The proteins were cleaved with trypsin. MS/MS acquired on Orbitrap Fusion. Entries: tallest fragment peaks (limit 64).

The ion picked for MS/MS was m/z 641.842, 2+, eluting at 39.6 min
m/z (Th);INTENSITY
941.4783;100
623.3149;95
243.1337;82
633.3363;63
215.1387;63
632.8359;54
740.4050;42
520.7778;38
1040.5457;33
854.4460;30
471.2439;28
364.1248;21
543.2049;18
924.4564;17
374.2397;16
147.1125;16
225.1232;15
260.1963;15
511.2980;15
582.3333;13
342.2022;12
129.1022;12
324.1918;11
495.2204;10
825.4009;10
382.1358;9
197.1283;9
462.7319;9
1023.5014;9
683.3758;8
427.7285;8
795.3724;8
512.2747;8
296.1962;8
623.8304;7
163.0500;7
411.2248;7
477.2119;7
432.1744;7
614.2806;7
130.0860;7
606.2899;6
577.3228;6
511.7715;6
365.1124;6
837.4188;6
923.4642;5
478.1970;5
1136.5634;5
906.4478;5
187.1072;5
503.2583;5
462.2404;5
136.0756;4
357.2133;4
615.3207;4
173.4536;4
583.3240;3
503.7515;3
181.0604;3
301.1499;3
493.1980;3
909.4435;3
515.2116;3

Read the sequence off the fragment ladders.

Precursor: m/z 641.842; charge: 2+; neutral mass: 1281.669 Da.

For the y series, read from the C-terminus and start from water plus a proton (19.018):
y1 147.1125: +128.0947 = K
y2 260.1963: +113.0838 = L/I
y3 374.2397: +114.0434 = N
y4 511.2980: +137.0583 = H
y5 582.3333: +71.0353 = A
y6 683.3758: +101.0425 = T
y7 740.4050: +57.0292 = G
y8 854.4460: +114.0410 = N
y9 941.4783: +87.0323 = S
y10 1040.5457: +99.0674 = V
Going from the last y ion to the whole peptide (MH+): 242.13 = a gap that may be E + L/I, or K + N (this step gives no order)

Reading the b ions from the N-terminus, with a proton (1.007) as the start:
b2 243.1337: +242.1264 = a gap that may be E + L/I, or K + N (this step gives no order)
b3 342.2022: +99.0685 = V
b ion 909.4435: +567.2413 = an open gap
b ion 1136.5634: +227.1199 = a gap that may be A + R, or L/I + N, or Q + V (this step gives no order)
The last b ion falls 128.10 short of MH+ minus water, which corresponds to K

Sequence with mass gaps: (242.1264 Da)VSNGTAHNLK. Leu and Ile weigh the same, so both are written L.

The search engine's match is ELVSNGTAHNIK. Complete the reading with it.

EL weighs 242.127, for the gap of 242.1264.
The peptide's calculated mass is 1281.668 Da.

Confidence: 99%
Annotated peaks:
941.4783 y9
243.1337 b2
633.3363 p-18^2 M+1
215.1387 a2
632.8359 p-18^2
740.4050 y7
520.7778 y10^2
1040.5457 y10
854.4460 y8
471.2439 y9^2
924.4564 y9-17
374.2397 y3
147.1125 y1
225.1232 b2-18
260.1963 y2
511.2980 y4
582.3333 y5
342.2022 b3
129.1022 y1-18
324.1918 b3-18
462.7319 y9-17^2
683.3758 y6
427.7285 y8^2
411.2248 b4-18
130.0860 y1-17
577.3228 y11^2
511.7715 y10-18^2
837.4188 y8-17
923.4642 y9-18
1136.5634 b11
187.1072 internal-VS
462.2404 y9-18^2
357.2133 y3-17
301.1499 internal-VSN
909.4435 b9